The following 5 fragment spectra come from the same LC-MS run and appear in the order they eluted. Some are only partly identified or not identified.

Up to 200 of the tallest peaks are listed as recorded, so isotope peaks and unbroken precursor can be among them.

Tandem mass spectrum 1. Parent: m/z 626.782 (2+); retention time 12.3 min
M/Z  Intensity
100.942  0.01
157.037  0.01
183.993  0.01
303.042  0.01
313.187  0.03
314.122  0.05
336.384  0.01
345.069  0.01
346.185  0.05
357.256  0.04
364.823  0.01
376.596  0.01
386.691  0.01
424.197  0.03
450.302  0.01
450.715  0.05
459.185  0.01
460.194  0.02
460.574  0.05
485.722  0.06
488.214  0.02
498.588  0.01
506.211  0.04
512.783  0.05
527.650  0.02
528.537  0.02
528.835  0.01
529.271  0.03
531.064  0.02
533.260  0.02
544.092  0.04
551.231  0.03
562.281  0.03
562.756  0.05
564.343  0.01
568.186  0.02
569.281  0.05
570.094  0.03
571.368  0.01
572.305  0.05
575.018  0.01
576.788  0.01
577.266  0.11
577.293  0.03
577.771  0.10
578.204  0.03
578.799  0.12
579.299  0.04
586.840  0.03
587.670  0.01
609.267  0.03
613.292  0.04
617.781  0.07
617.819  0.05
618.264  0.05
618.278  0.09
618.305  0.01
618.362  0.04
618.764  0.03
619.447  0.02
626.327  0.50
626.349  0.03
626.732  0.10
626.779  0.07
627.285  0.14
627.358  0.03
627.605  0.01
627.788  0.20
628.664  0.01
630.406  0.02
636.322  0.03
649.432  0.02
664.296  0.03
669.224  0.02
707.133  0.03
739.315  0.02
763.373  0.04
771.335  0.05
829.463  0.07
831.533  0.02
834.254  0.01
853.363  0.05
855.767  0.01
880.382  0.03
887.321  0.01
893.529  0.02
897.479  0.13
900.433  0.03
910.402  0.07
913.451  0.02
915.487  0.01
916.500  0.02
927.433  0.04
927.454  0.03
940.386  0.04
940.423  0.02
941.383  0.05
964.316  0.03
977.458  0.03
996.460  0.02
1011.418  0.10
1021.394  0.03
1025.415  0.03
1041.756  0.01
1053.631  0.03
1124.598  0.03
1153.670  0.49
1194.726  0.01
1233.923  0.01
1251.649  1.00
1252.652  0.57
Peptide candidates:
#1 QIASNS[Phospho]PGSSPK (prob. 85%)
Modified residues: phosphorylation on S6 | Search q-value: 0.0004 | Species: Homo sapiens | Residues the ladder does not order: S4-N5, P7-K12
Peak identities: b3 at 313.187, y10 2+ at 506.211, y11 2+ at 562.756, y6 at 572.305, precursor-H2O 2+ at 617.781, precursor-NH3 2+ at 618.264, precursor-H2O 2+ M+1 at 618.278, precursor 2+ at 626.779, y7 at 739.315, y10-H3PO4 at 913.451, y9 at 940.386, y10 at 1011.418

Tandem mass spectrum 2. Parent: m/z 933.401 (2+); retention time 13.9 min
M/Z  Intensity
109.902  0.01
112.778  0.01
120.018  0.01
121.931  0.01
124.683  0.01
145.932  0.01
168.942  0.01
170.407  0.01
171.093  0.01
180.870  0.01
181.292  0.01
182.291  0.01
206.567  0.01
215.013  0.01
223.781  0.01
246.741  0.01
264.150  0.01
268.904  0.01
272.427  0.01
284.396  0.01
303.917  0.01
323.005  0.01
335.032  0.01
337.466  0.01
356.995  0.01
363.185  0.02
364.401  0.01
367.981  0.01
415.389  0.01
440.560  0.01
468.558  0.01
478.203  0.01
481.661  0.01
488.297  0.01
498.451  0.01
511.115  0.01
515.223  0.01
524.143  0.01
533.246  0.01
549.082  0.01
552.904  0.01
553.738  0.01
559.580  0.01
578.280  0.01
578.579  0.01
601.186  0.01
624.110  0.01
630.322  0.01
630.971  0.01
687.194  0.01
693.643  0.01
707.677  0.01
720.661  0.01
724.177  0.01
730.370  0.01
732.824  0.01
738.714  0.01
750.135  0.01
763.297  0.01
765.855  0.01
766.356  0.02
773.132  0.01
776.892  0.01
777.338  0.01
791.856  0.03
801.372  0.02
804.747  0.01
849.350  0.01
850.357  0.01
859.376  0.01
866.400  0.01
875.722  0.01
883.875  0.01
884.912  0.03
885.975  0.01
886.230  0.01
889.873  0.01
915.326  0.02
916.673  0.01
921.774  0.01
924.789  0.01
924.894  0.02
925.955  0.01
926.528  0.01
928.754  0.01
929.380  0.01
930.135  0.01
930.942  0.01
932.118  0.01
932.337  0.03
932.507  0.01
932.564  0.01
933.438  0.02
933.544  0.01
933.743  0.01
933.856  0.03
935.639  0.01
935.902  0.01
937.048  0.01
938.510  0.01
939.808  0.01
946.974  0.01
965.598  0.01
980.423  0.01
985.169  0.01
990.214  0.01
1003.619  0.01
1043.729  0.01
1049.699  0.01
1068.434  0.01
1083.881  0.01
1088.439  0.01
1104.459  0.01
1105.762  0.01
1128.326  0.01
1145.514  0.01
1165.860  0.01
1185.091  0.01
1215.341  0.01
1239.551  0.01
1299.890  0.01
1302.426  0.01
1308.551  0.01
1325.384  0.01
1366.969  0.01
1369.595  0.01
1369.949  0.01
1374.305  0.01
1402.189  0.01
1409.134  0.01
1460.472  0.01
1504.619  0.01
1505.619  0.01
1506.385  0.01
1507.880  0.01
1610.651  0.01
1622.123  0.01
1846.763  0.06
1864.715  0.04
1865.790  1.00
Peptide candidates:
#1 APS[Phospho]PPPTASNSSNSQSEK (prob. 25%)
#2 APSPPPTAS[Phospho]NSSNSQSEK (prob. 5%)
#3 APSPPPTASNSS[Phospho]NSQSEK (prob. 5%)
#4 APSPPPTASNS[Phospho]SNSQSEK (prob. 5%)
Localization is not certain.
Peak identities, taking the likeliest candidate: y3 at 363.185, y5 at 578.280, b7-H3PO4 at 630.322, y15 2+ at 765.855, y16 2+ at 849.350, y8 at 866.400, precursor-NH3 2+ at 924.894, y9 at 980.423, y12 at 1239.551, precursor at 1865.790

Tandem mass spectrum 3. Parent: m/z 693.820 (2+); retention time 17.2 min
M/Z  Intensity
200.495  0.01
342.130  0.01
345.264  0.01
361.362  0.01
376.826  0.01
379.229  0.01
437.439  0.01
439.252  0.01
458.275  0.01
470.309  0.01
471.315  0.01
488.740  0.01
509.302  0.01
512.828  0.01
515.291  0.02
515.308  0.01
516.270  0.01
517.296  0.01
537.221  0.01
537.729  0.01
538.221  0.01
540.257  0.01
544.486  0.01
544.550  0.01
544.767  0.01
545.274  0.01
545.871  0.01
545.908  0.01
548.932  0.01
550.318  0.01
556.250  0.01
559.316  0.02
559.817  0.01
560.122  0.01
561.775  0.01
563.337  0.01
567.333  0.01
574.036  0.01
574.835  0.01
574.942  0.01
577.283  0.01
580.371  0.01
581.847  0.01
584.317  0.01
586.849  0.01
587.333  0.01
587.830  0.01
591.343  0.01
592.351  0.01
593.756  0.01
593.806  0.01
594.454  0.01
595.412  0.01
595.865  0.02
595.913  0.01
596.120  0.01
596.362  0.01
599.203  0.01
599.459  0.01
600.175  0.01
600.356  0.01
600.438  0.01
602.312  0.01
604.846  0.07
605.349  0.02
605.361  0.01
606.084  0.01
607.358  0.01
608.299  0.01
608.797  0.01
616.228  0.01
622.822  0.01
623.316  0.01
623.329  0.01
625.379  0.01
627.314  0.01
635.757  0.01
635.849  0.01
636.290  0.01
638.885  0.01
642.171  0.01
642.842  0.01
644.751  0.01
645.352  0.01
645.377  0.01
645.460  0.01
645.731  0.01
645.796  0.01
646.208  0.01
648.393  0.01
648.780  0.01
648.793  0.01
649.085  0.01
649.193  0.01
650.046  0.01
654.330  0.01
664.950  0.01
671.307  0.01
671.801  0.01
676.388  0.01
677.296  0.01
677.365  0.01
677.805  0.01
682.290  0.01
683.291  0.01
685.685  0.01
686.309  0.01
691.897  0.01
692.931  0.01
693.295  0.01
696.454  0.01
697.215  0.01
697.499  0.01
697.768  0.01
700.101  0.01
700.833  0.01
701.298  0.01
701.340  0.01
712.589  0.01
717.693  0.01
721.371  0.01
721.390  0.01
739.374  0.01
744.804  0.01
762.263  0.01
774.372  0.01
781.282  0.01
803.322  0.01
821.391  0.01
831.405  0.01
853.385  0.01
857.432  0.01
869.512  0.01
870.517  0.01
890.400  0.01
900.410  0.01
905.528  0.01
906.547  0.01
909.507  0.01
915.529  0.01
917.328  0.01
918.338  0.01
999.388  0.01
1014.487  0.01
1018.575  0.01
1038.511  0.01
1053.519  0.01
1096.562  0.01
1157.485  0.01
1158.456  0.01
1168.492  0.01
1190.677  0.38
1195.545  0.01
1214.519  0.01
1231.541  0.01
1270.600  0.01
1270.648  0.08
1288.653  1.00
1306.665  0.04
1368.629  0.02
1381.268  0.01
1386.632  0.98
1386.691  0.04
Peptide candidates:
#1 TVLRHS[Phospho]GS[Phospho]LTR (prob. 20%)
#2 T[Phospho]VLRHSGS[Phospho]LTR (prob. 15%)
#3 TVLRHS[Phospho]GSLT[Phospho]R (prob. 10%)
#4 T[Phospho]VLRHSGSLT[Phospho]R (prob. 10%)
Localization is not certain.
Peak identities, taking the likeliest candidate: y4-H3PO4 at 458.275, b4 at 470.309, b4 M+1 at 471.315, y5-H3PO4 at 515.291, y8 2+ at 537.221, y9-H3PO4 2+ at 544.767, y4 at 556.250, y9 2+ at 593.756, b5 at 607.358, b6-H3PO4 at 676.388, y6-H3PO4 at 682.290, y6-H3PO4 M+1 at 683.291, y6-H2O at 762.263, b6 at 774.372, b8-H3PO4 at 900.410, y7 at 917.328, y7 M+1 at 918.338, y9-H2O at 1168.492, precursor at 1386.632

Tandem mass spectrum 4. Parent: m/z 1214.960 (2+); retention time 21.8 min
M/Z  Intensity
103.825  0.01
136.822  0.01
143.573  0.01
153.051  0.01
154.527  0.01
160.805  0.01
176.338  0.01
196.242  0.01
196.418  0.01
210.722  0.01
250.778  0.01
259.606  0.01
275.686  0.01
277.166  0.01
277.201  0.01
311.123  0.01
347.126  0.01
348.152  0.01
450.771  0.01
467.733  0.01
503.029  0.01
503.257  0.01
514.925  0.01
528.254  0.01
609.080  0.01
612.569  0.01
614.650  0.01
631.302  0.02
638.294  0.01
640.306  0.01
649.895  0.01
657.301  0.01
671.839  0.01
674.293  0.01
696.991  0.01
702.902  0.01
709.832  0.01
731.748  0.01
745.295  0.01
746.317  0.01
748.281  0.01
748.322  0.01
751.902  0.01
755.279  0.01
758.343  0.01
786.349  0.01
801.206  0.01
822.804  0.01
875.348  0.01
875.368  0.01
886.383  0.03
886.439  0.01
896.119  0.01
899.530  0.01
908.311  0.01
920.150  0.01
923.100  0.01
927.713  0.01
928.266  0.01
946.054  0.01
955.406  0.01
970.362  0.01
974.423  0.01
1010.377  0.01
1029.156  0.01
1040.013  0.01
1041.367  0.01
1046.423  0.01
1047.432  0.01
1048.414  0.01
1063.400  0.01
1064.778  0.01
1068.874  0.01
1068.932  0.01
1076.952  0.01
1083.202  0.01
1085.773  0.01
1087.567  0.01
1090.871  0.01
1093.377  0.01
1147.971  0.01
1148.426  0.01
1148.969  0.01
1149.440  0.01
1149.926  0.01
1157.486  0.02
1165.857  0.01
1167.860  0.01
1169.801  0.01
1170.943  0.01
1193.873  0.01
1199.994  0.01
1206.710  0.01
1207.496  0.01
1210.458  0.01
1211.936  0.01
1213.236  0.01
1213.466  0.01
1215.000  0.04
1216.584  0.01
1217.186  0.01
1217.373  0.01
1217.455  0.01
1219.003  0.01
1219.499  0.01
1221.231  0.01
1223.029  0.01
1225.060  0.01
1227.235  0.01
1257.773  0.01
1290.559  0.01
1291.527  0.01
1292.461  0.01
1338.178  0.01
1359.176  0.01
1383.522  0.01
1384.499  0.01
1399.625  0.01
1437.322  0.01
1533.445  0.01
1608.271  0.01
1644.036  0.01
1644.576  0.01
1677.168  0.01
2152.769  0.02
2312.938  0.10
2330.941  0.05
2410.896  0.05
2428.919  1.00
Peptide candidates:
#1 IYYSEETSS[Phospho]DQGNEDEEEPK (prob. 30%)
#2 IYYSEETS[Phospho]SDQGNEDEEEPK (prob. 25%)
Localization is not certain.
Peak identities, taking the likeliest candidate: y5 at 631.302, b5-H2O at 638.294, y6 at 746.317, y14 2+ at 822.804, y7 at 875.368, b7 at 886.383, b8-H2O at 955.406, y9 at 1046.423, y9 M+1 at 1047.432, y19-NH3 2+ at 1149.926, b10-H3PO4 at 1157.486, b11 at 1383.522, y14 at 1644.576, y18 at 2152.769, precursor at 2428.919

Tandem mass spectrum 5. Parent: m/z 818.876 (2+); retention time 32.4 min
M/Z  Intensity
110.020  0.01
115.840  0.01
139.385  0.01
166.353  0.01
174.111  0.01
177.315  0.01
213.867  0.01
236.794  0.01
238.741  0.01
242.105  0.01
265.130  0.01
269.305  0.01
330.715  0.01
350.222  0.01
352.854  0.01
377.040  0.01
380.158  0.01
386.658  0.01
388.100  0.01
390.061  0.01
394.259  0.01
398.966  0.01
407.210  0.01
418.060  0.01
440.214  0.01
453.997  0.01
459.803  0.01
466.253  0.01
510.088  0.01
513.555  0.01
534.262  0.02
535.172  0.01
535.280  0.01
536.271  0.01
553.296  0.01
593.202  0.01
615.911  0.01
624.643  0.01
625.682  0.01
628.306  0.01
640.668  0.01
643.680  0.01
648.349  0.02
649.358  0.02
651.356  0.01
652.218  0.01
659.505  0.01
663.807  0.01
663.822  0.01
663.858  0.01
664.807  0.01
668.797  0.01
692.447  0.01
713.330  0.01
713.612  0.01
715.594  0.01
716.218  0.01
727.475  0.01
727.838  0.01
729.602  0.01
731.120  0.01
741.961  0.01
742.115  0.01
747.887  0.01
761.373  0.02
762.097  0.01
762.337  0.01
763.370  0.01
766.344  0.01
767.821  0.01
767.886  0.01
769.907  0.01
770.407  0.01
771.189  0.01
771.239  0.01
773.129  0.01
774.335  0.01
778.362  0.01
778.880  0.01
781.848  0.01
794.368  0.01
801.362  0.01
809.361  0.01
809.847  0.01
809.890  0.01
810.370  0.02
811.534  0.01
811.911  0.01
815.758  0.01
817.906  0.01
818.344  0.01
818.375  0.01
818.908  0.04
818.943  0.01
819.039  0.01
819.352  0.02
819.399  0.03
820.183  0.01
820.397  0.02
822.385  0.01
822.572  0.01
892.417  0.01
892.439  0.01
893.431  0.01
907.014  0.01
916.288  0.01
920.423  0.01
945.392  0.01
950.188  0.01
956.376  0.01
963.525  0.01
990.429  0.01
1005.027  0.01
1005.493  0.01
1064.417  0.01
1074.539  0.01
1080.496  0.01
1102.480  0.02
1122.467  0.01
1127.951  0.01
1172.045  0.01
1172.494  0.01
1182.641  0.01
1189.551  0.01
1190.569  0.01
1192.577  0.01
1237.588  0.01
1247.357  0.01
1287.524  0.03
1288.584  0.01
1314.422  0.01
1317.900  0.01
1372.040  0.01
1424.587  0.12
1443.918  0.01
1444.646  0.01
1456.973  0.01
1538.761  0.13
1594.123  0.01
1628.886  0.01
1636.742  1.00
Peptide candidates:
#1 LVHDS[Phospho]LEDLQMTR (prob. 90%)
Modified residues: phosphorylation on S5 | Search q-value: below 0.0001 | Species: Homo sapiens | Residues the ladder does not order: M11-R13
Peak identities: b3 at 350.222, y3 at 407.210, b5-H3PO4 at 534.262, y5 at 648.349, y11-H3PO4 2+ at 663.807, y12-H3PO4 2+ at 713.330, y12 2+ at 762.337, y6 at 763.370, precursor-NH3 2+ at 810.370, y7 at 892.417, y8 at 1005.493, y9-H3PO4 at 1074.539, b9 at 1102.480, y9 at 1172.494, y10-H3PO4 at 1189.551, y10 at 1287.524, y11 at 1424.587, b12-H2O at 1444.646, precursor at 1636.742

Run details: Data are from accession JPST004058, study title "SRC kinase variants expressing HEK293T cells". Organism of origin: Homo sapiens. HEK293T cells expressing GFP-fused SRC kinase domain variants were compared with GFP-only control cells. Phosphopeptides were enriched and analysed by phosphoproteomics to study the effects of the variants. Sample conditions: strain: HEK293T; material: cell lysate; extract: TiO2 phosphopeptide enrichment. Protease: trypsin.